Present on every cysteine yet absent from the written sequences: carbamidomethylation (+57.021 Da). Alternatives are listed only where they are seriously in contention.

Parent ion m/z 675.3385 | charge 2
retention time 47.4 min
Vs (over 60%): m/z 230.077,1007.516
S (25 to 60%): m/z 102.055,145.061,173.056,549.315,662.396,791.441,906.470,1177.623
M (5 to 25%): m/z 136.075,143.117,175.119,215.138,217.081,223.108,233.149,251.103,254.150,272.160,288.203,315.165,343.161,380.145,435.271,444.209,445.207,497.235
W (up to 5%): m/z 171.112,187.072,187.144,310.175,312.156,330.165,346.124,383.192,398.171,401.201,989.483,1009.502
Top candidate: (carb)-EGLTDEINFLR - 0.99
PTMs: carbamylation on the N-terminus
Molecular formula: C58H92N16O21
Theoretical neutral mass: 1348.6623 Da
Precursor mass error: +0.1 ppm
Share of listed intensity explained: 84%
Neutral mass: 1348.662 Da
Order not fixed by the main ion series: none
Ions assigned: y1 +R 175.119; y2 +L 288.203; y3 +F 435.271; y4 +N 549.315; y5 +I 662.396; y6 +E 791.441; y7 +D 906.470; y8 +T 1007.516; y10 +GL 1177.623; b1 +(carb)-E 173.056; b2 +G 230.077; b3 +L 343.161; b4 +T 444.209; a1 145.061; a3 315.165; internal GL-CO 143.117; internal GL 171.112; internal LT-CO 187.144; internal LT 215.138; internal TD 217.081; internal GLT-H2O 254.150; internal GLT 272.160; internal LTD-H2O 312.156; internal LTD 330.165; internal TDE 346.124; immonium E 102.055

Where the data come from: The sample was prepared from Homo sapiens. Sample details: run type: fraction series; strain: Hep3B; material: cells; health: hepatocellular carcinoma; method: Q Exactive, data-dependent LC-MS/MS; fraction: fraction 3. MS/MS fragmentation: HCD.